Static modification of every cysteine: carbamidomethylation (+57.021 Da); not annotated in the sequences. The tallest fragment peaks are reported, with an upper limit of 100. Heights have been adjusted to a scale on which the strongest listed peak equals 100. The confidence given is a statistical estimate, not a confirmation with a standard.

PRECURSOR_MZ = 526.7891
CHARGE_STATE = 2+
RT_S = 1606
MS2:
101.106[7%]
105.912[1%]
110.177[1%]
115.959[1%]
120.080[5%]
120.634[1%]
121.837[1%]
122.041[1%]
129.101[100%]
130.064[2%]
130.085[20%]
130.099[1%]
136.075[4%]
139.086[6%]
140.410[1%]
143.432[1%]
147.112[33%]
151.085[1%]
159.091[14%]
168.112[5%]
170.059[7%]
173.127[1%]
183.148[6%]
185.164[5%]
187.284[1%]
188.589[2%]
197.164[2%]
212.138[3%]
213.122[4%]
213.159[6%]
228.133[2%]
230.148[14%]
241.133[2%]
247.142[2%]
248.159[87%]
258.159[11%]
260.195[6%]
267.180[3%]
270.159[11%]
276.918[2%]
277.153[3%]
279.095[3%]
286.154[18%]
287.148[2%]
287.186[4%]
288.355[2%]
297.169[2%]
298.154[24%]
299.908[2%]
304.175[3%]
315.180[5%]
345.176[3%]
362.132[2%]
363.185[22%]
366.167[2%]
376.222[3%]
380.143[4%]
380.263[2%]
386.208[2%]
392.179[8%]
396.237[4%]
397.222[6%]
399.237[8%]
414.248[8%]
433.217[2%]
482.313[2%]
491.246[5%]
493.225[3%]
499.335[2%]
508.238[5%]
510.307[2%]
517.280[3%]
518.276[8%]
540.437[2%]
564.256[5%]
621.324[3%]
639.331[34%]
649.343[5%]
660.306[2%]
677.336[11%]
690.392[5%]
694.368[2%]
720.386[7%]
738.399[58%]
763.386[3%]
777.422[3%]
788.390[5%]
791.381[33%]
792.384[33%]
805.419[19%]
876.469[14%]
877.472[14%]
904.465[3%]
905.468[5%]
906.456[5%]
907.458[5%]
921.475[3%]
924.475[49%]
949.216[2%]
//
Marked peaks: 147.112 y1; 248.159 y2; 363.185 y3; 639.331 y5; 738.399 y6; 924.475 y7; 315.180 b2; 414.248 b3; 690.392 b5; 805.419 b6; 129.101 y1-H2O; 130.085 y1-NH3; 230.148 y2-H2O; 345.176 y3-H2O; 508.238 y4-H2O; 621.324 y5-H2O; 720.386 y6-H2O; 907.458 y7-NH3; 297.169 b2-H2O; 298.154 b2-NH3; 396.237 b3-H2O; 397.222 b3-NH3; 510.307 b4-NH3; 788.390 b6-NH3; 101.106 a1; 287.186 a2; 777.422 a6; 518.276 parent-NH3^2+; 185.164 int(VL-CO); 213.159 int(VL); 258.159 int(WV-CO); 277.153 int(LY); 279.095 int(YD); 286.154 int(WV); 362.132 int(YDT-H2O); 376.222 int(VLY); 380.143 int(YDT); 392.179 int(LYD); 399.237 int(WVL); 491.246 int(VLYD); 493.225 int(LYDT); 136.075 imm(Y); 159.091 imm(W)
Peptide candidates:
1. KWVLYDTK [99%]
Elemental formula: C51H77N11O13
Calculated monoisotopic mass: 1051.5702 Da
Mass error: -6.2 ppm
Matched intensity: 72%
Backbone bonds with an ion: 6 of 7
Observed mass: 1051.564 Da

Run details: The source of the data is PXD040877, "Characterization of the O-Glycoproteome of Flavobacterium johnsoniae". The specimen is from Flavobacterium johnsoniae UW101. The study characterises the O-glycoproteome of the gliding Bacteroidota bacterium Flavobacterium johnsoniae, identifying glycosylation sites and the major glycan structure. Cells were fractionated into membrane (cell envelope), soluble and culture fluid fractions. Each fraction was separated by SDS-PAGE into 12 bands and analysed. Experimental condition: strain: UW101; material: soluble fraction; extract: SDS-PAGE gel bands, trypsin digest. The proteins had been digested by trypsin. Data acquired on Orbitrap Fusion Lumos.